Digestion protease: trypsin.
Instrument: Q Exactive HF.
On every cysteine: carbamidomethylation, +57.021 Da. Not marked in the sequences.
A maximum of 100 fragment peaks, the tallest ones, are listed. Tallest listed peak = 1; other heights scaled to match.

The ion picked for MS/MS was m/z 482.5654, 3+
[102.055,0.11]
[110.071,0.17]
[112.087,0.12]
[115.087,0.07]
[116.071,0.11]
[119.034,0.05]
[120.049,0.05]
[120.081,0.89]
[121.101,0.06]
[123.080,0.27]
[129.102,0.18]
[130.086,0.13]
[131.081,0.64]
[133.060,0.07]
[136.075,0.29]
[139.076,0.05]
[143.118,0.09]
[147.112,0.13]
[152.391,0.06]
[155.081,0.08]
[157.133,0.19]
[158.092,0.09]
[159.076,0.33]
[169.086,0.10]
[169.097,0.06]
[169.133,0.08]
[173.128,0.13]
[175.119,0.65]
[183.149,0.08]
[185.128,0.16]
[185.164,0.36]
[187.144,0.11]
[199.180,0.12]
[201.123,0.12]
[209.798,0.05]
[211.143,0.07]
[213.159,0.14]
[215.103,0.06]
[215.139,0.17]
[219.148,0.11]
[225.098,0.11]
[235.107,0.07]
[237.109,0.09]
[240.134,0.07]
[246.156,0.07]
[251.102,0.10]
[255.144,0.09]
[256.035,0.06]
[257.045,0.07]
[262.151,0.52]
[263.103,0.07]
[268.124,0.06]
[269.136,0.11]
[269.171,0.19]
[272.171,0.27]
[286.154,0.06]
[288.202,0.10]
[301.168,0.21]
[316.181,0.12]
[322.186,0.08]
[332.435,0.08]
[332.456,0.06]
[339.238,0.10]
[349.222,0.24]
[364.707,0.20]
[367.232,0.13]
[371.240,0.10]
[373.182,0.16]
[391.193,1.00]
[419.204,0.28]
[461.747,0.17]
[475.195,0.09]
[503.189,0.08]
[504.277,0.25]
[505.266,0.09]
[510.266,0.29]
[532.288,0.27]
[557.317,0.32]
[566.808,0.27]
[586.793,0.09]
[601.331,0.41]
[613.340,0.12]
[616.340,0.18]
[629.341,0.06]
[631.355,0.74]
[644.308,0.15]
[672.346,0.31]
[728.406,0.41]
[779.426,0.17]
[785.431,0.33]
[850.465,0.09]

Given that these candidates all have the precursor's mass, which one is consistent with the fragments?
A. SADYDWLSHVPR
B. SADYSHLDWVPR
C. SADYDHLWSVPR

B - SADYSHLDWVPR. Tally of matched b and y ions: 7 for A, 11 for B and 7 for C.

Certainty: 99%
Peaks accounted for:
110.071: Imm-H
112.087: Imm-R-NH3
131.081: a2+
136.075: Imm-Y
158.092: y1-NH3+
159.076: b2+
175.119: y1+
255.144: y2-NH3+
272.171: y2+
371.240: y3+
461.747: y7++
503.189: internal DYSH
505.266: y8++
557.317: y4+
586.793: y9++
644.308: y10++
672.346: y5+
785.431: y6+